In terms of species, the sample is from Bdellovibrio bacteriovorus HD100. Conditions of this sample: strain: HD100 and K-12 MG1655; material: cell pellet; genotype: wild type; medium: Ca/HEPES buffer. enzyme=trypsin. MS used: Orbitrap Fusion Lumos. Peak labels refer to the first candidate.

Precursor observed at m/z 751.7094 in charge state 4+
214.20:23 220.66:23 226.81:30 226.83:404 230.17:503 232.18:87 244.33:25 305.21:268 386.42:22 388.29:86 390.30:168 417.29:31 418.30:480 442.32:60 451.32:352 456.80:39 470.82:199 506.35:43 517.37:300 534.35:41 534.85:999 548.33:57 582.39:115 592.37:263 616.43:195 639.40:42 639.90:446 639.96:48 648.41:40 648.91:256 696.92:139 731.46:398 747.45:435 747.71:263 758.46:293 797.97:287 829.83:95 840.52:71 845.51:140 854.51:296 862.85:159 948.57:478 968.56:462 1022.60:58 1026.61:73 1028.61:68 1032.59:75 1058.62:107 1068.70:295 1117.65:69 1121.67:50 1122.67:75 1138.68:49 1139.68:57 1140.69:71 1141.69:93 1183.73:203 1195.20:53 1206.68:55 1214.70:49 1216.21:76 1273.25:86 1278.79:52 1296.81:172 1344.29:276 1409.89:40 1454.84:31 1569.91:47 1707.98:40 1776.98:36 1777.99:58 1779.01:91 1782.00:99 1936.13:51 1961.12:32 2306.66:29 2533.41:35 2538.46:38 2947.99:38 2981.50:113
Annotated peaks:
ion	m/z
y1 +K(+304.21)	451.32
y2^2 +K(+304.21)	442.32
y3^2 +G	470.82
y4^2 +A	506.35
y5 +G	1068.70
y5^2	534.85
y6 +D	1183.73
y6^2	592.37
y7 +I	1296.81
y7^2	648.91
y8 +I	1409.89
y13^3	758.46
y15^3 +VD	829.83
y16^3 +V	862.85
b1 +(+304.21)-I	418.30
b2 +V	517.37
b3 +V	616.43
b4 +D	731.46
b5^2 +K(+304.21)	582.39
b6 +D	1278.79
b6^2	639.90
b7^2 +N	696.92
b8^2 +T	747.45
b9^2 +T	797.97
b10^2 +I	854.51
b12 +ID	1936.13
b12^2	968.56
b14^2 +GA	1032.59
b10-H2O^2	845.51
a1	390.30
internal-DK(+304.21)	548.33
cleaved tag	305.21
First choice: (+304.21)-IVVDK(+304.21)DNTTIIDGAGK(+304.21)K(+304.21) - 0.99
Elemental formula: C109[13C]28H235N25[15N]8O39
Monoisotopic mass: 3002.8122 Da
Precursor error: -1.2 ppm
Bond coverage: 16 of 16
From protein: Chaperonin GroEL (groEL, Q6MRI1)
Protein's organism: Bdellovibrio bacteriovorus
Observed mass: 3002.808 Da
Residues the ladder does not order: none